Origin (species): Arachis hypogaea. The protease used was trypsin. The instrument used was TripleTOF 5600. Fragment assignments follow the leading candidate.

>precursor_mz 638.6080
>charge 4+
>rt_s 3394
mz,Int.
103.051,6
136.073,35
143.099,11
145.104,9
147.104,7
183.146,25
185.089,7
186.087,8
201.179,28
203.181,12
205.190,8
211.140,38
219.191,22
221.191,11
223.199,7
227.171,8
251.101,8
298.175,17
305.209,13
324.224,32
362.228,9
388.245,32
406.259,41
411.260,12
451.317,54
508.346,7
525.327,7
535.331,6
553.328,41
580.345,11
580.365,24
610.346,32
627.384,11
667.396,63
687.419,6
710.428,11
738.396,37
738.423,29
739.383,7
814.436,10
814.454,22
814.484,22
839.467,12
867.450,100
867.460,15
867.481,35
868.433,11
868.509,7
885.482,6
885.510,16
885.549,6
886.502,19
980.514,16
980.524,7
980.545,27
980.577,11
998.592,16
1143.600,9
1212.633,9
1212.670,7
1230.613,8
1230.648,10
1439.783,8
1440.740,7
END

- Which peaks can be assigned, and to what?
  - 451.317: y(1)
- 580.365: y(2)
- 667.396: y(3)
- 814.454: y(4)
- 885.510: y(5)
- 998.592: y(6)
- 406.259: b(1)
- 553.328: b(2)
- 610.346: b(3)
- 738.396: b(4)
- 867.450: b(5)
- 980.545: b(6)
- 1143.600: b(7)
- 1230.648: b(8)
- 1440.740: b(10)
- 867.481: y(5)-H2O
- 980.577: y(6)-H2O
- 1212.633: b(8)-H2O
- 525.327: a(2)
- 186.087: int GQ
- 251.101: int YS
- 298.175: int SPL
- 411.260: int SPLL
- 508.346: int PLLLA
- 136.073: immonium Y

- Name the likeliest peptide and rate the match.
  [iTRAQ8plex]-TFGQEIYSPLLLAFSEK[iTRAQ8plex], probability 99%

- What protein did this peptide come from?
  Alpha-mannosidase (Ahy_A06g029474, A0A445CTA4), residues 856 to 872 (other genes whose proteins hold it: 1).

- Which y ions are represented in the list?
  y1, y2, y3, y4, y5 and y6.